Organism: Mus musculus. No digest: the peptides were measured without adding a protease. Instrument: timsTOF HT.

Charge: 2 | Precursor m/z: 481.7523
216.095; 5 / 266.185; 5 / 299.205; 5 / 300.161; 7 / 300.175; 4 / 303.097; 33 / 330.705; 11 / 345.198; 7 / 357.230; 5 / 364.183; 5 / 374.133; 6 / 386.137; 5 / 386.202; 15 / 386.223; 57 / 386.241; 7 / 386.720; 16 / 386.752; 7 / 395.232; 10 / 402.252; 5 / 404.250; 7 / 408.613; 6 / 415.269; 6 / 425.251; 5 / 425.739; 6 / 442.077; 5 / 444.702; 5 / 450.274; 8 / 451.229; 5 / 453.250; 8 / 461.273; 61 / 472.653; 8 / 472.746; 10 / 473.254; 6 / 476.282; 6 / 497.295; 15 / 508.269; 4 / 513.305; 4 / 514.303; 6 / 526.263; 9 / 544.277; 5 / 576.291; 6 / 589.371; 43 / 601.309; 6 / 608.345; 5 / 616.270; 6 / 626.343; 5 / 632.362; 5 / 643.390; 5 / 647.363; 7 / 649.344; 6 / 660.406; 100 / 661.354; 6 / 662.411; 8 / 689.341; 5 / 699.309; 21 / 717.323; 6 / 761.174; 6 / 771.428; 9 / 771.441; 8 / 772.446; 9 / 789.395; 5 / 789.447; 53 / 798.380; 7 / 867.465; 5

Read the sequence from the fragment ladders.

The precursor has m/z 481.7523 and charge 2+, which gives a neutral mass of 961.490 Da.

From the C-terminus, the y series, with water plus one proton (19.018) as its origin:
y ion 404.250: +385.232 = an open gap
y ion 461.273: +57.023 = G
y ion 589.371: +128.098 = K
y ion 660.406: +71.035 = A
y ion 789.447: +129.041 = E
Taking the last y ion from MH+ leaves 173.05 = M with the terminal +42.01

For the b series, read from the N-terminus and start from a proton (1.007):
b ion 303.097: +302.090 = an open gap
b ion 374.133: +71.036 = A
b ion 616.270: +242.137 = a gap that may be E + L/I, or K + N (this step gives no order)
b ion 717.323: +101.053 = T
Remainder from the last b ion to MH+ minus water: 227.16 = a gap that may be K + V (this step gives no order)

Given the precursor mass, the b ion at 616.270 and the y ion at 404.250 break bonds that are 57.02 apart: G

Reading, N- to C-terminus: (ac)-MEAKGGT[gap 227.16] (unresolved stretches are given as masses).

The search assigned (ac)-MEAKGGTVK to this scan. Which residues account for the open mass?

227.16 Da is VK, whose residues add up to 227.163.
Its calculated mass is 961.490 Da, and the precursor gives 961.490.

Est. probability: 0.99
Peak annotations: 303.097 b2, 330.705 y7++, 374.133 b3, 386.202 EAKG internal, 386.223 y8-H2O++, 386.241 y4-H2O, 386.720 y8-NH3++, 395.232 y8++, 404.250 y4, 461.273 y5, 472.746 prec-H2O++, 589.371 y6, 616.270 b6, 643.390 y7-NH3, 660.406 y7, 699.309 b7-H2O, 717.323 b7, 771.441 y8-H2O, 789.447 y8, 798.380 b8-H2O